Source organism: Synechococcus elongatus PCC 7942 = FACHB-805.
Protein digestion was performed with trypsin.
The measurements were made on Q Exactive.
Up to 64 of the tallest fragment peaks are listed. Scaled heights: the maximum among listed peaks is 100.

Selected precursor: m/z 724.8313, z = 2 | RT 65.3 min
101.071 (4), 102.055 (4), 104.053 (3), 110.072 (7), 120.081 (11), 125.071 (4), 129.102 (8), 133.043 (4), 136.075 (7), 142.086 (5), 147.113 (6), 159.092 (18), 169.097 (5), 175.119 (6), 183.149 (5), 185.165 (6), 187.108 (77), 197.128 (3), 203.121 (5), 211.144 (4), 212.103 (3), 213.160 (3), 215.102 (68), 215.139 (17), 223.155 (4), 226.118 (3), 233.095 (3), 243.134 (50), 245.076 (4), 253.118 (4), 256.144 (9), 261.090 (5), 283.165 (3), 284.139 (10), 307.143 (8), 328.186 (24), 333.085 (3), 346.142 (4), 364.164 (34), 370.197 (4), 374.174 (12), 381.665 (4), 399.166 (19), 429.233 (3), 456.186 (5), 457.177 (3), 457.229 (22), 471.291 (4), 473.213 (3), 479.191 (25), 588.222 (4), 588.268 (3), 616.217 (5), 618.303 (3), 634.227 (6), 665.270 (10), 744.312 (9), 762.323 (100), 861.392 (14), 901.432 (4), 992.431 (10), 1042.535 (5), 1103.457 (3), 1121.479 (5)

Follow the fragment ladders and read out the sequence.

With a charge of 2+, the precursor at m/z 724.8313 amounts to 1447.648 Da as a neutral molecule.

y ions: C-terminus first, starting mass water plus a proton (19.018):
y1 147.113: +128.095 = K
y2 307.143: +160.030 = C(+57.02)
y3 364.164: +57.021 = G
y4 479.191: +115.027 = D
y5 665.270: +186.079 = W
y6 762.323: +97.053 = P
y7 861.392: +99.069 = V
y8 992.431: +131.039 = M
y9 1121.479: +129.048 = E
From: last y ion; to: whole peptide (MH+); difference: 327.18 = an unread stretch

b series from the N-terminal end, starting value H+ (1.007):
b2 215.102: +214.095 = possibly D + V (order not shown)
b3 328.186: +113.084 = L/I
b4 457.229: +129.043 = E
b5 588.268: +131.039 = M

So far the sequence reads [214.095]LEMVPWDGC[+57.0215]K, with masses in place of the unread parts. Read L as L or I.

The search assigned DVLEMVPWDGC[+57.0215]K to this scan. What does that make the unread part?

214.095 Da is DV, whose residues add up to 214.095.
Calculated mass 1447.648 Da; observed 1447.648 Da.

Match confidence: 99%
Marked peaks:
m/z 762.32: y6
m/z 187.11: a2
m/z 215.10: b2
m/z 243.13: int. LE
m/z 364.16: y3
m/z 479.19: y4
m/z 328.19: b3
m/z 457.23: b4
m/z 399.17: int. PWD
m/z 159.09: Imm-W
m/z 215.14: int. LE-CO
m/z 861.39: y7
m/z 374.17: int. LEM
m/z 284.14: int. PW
m/z 992.43: y8
m/z 665.27: y5
m/z 256.14: int. PW-CO
m/z 744.31: y6-H2O
m/z 129.10: y1-H2O
m/z 307.14: y2
m/z 185.17: int. VL-CO
m/z 147.11: y1
m/z 261.09: int. EM
m/z 1121.48: y9
m/z 616.22: int. PWDGC[+57.0215]
m/z 456.19: int. PWDG
m/z 102.06: Imm-E
m/z 133.04: Imm-C(cam)
m/z 381.67: y6²⁺
m/z 197.13: int. VP
m/z 104.05: Imm-M
m/z 333.09: int. DGC[+57.0215]
m/z 588.27: b5
m/z 429.23: a4
m/z 233.10: int. EM-CO
m/z 1103.46: y9-H2O
m/z 213.16: int. VL